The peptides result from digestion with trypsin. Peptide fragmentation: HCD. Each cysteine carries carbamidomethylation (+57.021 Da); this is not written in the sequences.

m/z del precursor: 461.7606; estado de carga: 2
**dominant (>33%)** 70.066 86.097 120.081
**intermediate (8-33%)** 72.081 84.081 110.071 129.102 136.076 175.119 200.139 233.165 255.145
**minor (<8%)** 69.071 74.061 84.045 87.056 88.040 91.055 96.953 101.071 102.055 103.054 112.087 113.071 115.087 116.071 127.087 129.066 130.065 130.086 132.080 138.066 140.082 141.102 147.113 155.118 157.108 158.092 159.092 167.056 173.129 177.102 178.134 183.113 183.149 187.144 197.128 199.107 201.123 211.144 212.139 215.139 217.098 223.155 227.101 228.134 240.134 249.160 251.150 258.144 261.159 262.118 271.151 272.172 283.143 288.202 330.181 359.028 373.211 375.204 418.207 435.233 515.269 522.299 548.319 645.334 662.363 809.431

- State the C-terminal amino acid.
  That is arginine (R).

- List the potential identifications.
  IFNIYPR (firm, 99%)

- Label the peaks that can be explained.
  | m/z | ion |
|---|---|
| 175.119 | y(1) |
| 272.172 | y(2) |
| 435.233 | y(3) |
| 548.319 | y(4) |
| 662.363 | y(5) |
| 809.431 | y(6) |
| 261.159 | b(2) |
| 375.204 | b(3) |
| 157.108 | y(1)-H2O |
| 158.092 | y(1)-NH3 |
| 255.145 | y(2)-NH3 |
| 418.207 | y(3)-NH3 |
| 645.334 | y(5)-NH3 |
| 233.165 | a(2) |
| 200.139 | int. NI-CO |
| 228.134 | int. NI |
| 262.118 | int. FN |
| 70.066 | P immonium |
| 86.097 | L/I immonium |
| 87.056 | N immonium |
| 112.087 | R-NH3 immonium |
| 120.081 | F immonium |
| 136.076 | Y immonium |

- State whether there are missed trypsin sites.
  No missed sites.